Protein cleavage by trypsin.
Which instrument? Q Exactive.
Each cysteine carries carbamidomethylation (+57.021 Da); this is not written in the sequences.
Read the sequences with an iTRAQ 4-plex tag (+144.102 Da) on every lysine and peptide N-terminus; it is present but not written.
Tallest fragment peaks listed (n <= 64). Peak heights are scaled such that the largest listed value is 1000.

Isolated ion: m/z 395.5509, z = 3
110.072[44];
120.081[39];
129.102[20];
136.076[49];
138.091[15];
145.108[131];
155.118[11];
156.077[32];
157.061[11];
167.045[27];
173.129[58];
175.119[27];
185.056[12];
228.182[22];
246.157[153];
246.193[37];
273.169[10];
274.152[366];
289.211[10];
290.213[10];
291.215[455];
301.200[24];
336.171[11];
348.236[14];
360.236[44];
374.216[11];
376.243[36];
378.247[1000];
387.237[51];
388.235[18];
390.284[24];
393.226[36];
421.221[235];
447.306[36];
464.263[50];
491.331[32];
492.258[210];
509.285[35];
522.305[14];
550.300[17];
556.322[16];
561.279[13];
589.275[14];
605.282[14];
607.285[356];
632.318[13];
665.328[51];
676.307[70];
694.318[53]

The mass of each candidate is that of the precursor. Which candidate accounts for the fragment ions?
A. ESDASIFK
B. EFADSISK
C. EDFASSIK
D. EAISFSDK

Option: B; peptide: EFADSISK.

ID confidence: high, 99%
Interpreted peaks:
  120.081 imm. F
  145.108 intact tag
  246.157 a1
  274.152 b1
  291.215 y1
  360.236 y2-H2O
  378.247 y2
  393.226 a2
  421.221 b2
  464.263 a3
  491.331 y3
  492.258 b3
  589.275 b4-H2O
  607.285 b4
  676.307 b5-H2O
  694.318 b5